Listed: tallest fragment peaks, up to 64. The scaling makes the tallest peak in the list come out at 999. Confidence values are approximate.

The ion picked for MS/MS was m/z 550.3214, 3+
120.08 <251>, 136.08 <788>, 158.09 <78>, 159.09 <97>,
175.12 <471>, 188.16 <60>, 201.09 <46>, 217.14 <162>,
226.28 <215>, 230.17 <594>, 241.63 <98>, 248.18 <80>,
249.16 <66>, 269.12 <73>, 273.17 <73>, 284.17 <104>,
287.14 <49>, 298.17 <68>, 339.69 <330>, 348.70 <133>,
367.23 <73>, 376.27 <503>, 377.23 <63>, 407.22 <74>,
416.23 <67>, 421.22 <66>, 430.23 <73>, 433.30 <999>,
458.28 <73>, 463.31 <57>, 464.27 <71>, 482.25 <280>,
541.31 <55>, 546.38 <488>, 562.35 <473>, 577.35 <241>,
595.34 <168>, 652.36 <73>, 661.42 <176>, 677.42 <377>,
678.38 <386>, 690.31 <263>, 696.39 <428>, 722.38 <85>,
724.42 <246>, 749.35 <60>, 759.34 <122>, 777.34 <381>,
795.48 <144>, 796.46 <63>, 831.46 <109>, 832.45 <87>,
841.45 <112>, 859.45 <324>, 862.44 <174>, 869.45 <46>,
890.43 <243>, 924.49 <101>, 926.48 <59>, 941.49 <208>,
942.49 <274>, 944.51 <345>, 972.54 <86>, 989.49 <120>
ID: [TMT6plex]-HDLTYIMLGK[TMT6plex] [very high, 99%]
Elemental formula: C70[13C]8H127N15[15N]2O19S | Share of listed intensity explained: 49% | Bonds covered: 9 of 9 | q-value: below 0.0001 | Organism: Homo sapiens | Neutral mass: 1647.942 Da | Residues the ladder does not order: none
Peak identities:
* 136.08 = immonium Y
* 230.17 = tag ion
* 241.63 = b2²⁺
* 298.17 = b3²⁺
* 339.69 = b4-H2O²⁺
* 348.70 = b4²⁺
* 367.23 = b1
* 376.27 = y1
* 421.22 = b5-H2O²⁺
* 430.23 = b5²⁺
* 433.30 = y2
* 482.25 = b2
* 546.38 = y3
* 595.34 = b3
* 677.42 = y4
* 678.38 = b4-H2O
* 696.39 = b4
* 859.45 = b5
* 972.54 = b6

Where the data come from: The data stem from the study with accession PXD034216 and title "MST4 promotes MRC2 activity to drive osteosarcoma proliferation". The sample comes from Homo sapiens. Conditions of this sample: strain: SaOS-2; material: osteosarcoma cells; tmt mix: MST4 overexpression and empty vector control, three replicates each. Peptides were produced with trypsin as the protease. MS instrument: Orbitrap Fusion | fragmentation: HCD.